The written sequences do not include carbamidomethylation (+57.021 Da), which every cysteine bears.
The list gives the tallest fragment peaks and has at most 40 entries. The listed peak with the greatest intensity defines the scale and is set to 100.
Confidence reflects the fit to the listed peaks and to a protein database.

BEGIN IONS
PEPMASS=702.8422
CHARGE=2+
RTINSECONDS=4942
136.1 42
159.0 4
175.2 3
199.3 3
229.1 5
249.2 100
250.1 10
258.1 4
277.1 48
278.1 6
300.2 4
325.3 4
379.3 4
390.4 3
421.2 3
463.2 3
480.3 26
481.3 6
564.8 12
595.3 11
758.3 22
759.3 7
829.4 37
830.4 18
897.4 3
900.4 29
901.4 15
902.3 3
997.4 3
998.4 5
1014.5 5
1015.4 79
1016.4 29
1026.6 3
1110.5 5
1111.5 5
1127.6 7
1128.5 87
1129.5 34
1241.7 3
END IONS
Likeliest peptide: YILN[+0.9840]AAYDTGFR
P(correct): 95%
Lower-ranked matches: -
Modified residues: deamidation on N4; Calculated monoisotopic mass: 1403.6721 Da; Error: -1.6 ppm; Matched intensity: 84%; From protein: Vitellogenin 4 precursor (vtg4, A0A8M1NAN4); Position in protein: 1277-1288
Peak identities:
* 175.2 = y1
* 379.3 = y3
* 480.3 = y4
* 595.3 = y5
* 758.3 = y6
* 829.4 = y7
* 900.4 = y8
* 1015.4 = y9
* 1128.5 = y10
* 564.8 = y10²⁺
* 1241.7 = y11
* 277.1 = b2
* 390.4 = b3
* 1026.6 = b9
* 463.2 = y4-NH3
* 997.4 = y9-H2O
* 1110.5 = y10-H2O
* 249.2 = a2
* 897.4 = a8
* 481.3 = y4 13C
* 759.3 = y6 13C
* 830.4 = y7 13C
* 901.4 = y8 13C
* 1016.4 = y9 13C
* 1129.5 = y10 13C

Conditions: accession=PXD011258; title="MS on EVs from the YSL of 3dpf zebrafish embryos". The sample is from Danio rerio. Conditions of this sample: material: extracellular vesicles. Proteolytic enzyme: trypsin. Data were collected with HCD fragmentation on LTQ Orbitrap. Fragment tolerance: 0.5 m/z.